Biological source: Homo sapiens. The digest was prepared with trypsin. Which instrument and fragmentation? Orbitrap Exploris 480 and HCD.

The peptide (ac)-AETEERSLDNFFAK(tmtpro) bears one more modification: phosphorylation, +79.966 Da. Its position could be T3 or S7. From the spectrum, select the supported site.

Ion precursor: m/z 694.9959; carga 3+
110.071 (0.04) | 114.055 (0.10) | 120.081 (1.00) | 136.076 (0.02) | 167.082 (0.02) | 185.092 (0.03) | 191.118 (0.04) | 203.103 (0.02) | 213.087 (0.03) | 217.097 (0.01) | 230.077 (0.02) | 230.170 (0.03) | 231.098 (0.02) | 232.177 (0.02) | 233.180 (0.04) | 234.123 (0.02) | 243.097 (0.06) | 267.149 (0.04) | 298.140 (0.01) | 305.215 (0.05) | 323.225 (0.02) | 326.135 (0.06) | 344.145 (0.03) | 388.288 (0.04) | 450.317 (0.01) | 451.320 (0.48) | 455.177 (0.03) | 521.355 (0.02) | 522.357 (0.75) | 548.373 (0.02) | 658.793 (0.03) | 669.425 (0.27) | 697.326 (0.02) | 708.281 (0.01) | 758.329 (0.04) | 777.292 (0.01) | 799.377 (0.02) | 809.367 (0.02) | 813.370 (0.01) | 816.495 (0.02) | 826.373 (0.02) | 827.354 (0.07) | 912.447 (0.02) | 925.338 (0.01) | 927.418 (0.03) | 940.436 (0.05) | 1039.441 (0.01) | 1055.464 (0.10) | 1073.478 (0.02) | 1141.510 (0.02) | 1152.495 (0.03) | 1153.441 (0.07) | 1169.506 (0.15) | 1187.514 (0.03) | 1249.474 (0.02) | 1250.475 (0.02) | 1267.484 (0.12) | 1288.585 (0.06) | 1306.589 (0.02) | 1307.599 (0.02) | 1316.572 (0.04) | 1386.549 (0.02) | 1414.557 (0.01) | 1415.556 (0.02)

The location is S7: (ac)-AETEERS(ph)LDNFFAK(tmtpro). For b3 at 344.145 and b6 at 758.329, S7 gives a match and placement on T3 gives none.

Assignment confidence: 0.95
Interpreted peaks: b1 (114.055), immonium F (120.081), int. ET-CO (203.103), int. ET-H2O (213.087), int. DN (230.077), int. ET (231.098), b2 (243.097), tag ion (305.215), b3-H2O (326.135), b3 (344.145), y1 (451.320), b4-H2O (455.177), y2 (522.357), b11-H3PO4(2+) (658.793), y3 (669.425), b6 (758.329), y4 (816.495), b7-H3PO4 (827.354), b7 (925.338), b8-H3PO4 (940.436), b9-H3PO4 (1055.464), b9 (1153.441), b10-H3PO4 (1169.506), b10-H2O (1249.474), b10-H2O+i (1250.475), b10 (1267.484), b11-H3PO4 (1316.572), a11 (1386.549), b11 (1414.557), b11+i (1415.556)